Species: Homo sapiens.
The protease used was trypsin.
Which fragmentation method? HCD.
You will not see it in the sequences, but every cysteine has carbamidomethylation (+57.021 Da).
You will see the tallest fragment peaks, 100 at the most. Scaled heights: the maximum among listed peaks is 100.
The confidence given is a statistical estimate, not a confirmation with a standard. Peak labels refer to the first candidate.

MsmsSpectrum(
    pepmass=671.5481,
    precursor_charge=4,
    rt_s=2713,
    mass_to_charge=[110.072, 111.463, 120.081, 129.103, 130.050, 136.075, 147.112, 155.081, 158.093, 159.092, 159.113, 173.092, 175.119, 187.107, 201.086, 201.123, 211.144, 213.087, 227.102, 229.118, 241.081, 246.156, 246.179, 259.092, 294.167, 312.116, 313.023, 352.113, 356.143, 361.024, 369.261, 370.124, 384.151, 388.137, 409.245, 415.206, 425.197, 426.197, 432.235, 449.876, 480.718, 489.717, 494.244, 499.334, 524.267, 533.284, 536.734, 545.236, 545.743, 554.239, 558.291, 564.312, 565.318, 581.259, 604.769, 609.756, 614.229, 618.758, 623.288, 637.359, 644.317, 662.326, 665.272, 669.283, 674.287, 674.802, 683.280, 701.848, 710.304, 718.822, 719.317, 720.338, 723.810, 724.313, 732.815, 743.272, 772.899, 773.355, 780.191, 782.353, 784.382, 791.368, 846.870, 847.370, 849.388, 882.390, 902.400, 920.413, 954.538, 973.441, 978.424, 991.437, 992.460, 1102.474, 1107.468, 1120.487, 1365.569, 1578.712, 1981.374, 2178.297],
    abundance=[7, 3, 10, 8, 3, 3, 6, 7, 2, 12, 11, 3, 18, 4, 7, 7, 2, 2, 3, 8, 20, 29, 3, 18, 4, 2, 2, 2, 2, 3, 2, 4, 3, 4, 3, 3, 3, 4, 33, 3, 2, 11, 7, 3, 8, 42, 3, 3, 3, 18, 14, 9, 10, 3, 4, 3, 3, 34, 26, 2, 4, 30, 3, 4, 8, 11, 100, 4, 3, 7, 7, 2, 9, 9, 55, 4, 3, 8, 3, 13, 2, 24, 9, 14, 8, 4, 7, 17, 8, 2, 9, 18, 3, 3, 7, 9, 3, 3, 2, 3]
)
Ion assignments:
* 175.12 = y_1
* 246.16 = y_2
* 432.24 = y_3
* 533.28 = y_4
* 662.33 = y_5
* 791.37 = y_6
* 920.41 = y_7
* 991.44 = y_8
* 1120.49 = y_9
* 294.17 = b_2
* 494.24 = b_4
* 623.29 = b_5
* 720.34 = b_6
* 849.39 = b_7
* 425.20 = b_7++
* 978.42 = b_8
* 489.72 = b_8++
* 1107.47 = b_9
* 554.24 = b_9++
* 618.76 = b_10++
* 1365.57 = b_11
* 683.28 = b_11++
* 732.82 = b_12++
* 782.35 = b_13++
* 846.87 = b_14++
* 882.39 = b_15++
* 158.09 = y_1-NH3
* 415.21 = y_3-NH3
* 644.32 = y_5-H2O
* 773.36 = y_6-H2O
* 902.40 = y_7-H2O
* 973.44 = y_8-H2O
* 1102.47 = y_9-H2O
* 480.72 = b_8-H2O++
* 545.24 = b_9-H2O++
* 609.76 = b_10-H2O++
* 723.81 = b_12-H2O++
* 173.09 = internal AE-CO
* 201.09 = internal AE
* 201.12 = internal EV-CO
* 227.10 = internal EP
* 229.12 = internal EV
* 241.08 = internal EE-H2O
* 259.09 = internal EE
* 356.14 = internal EEP
* 370.12 = internal EEE-H2O
* 388.14 = internal EEE
* 614.23 = internal PEEEE
* 743.27 = internal PEEEEE
* 110.07 = immonium H
* 159.09 = immonium W
* 545.74 = b_9-H2O++ M+1
* 724.31 = b_12-H2O++ M+1
* 847.37 = b_14++ M+1
Possible identities: {"HRAEEPEEEEEVVEAEEETWAR": "99%"}
Elemental formula: C112H167N31O46; Theoretical neutral mass: 2682.1681 Da; Precursor mass error: -1.8 ppm; Matched intensity: 77%; Protein: Zinc finger protein 219 (ZNF219, Q9P2Y4); Location: 421-442; Precursor neutral mass: 2682.163 Da